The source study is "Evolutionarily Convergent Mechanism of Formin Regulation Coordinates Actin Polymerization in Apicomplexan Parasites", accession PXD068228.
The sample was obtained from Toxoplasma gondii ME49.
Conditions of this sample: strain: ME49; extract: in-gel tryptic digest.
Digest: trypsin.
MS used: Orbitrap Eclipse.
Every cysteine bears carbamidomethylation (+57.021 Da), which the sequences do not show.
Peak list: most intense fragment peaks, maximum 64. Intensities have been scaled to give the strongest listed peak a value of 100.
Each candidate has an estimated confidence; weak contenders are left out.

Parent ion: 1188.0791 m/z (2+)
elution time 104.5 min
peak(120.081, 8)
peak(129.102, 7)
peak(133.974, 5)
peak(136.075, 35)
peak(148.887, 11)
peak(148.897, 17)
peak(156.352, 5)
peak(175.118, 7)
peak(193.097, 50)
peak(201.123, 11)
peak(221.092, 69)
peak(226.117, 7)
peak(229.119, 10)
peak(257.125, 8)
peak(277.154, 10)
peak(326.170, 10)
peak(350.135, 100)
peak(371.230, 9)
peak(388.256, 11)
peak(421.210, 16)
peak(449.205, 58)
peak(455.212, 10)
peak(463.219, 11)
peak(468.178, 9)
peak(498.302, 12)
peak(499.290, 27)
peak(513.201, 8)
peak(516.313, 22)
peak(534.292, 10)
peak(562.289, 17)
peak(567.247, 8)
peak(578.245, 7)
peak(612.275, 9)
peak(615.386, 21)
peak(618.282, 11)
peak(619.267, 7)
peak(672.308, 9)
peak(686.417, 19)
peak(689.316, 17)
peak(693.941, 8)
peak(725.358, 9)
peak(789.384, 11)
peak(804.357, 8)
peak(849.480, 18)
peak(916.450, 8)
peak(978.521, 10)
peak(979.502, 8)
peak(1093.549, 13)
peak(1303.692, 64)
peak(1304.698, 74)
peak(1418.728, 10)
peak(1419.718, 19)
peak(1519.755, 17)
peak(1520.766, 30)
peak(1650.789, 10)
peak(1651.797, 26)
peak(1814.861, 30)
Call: GYEVIYMTDPIDEYAVQQLK
Conf.: 99%
Other contenders: none
Modified residues: none; Chemical formula: C108H163N23O35S; Calculated mass: 2374.1403 Da; Explained intensity: 78%; Species: Toxoplasma gondii; Neutral mass: 2374.144 Da; Residues whose order the peaks leave open: G1-Y2, P10-I11, Q18-K20
Assigned peaks: 350.135 = b3+; 1304.698 = y11+ isotope; 221.092 = b2+; 1303.692 = y11+; 449.205 = b4+; 193.097 = a2+; 136.075 = Y immonium; 1520.766 = y13+ isotope; 499.290 = y4-NH3+; 516.313 = y4+; 615.386 = y5+; 686.417 = y6+; 849.480 = y7+; 1519.755 = y13+; 689.316 = int PIDEYA; 562.289 = b5+; 421.210 = a4+; 1093.549 = y9+; 498.302 = y4-H2O+; 463.219 = int EYAV; 618.282 = int PIDEY; 201.123 = int EV-CO; 388.256 = y3+; 1418.728 = y12+; 978.521 = y8+; 229.119 = int EV; 326.170 = int DPI; 455.212 = int PIDE; 1650.789 = y14+; 277.154 = int IY; 534.292 = a5+; 371.230 = y3-NH3+; 725.358 = b6+; 257.125 = int QQ; 129.102 = y1-H2O+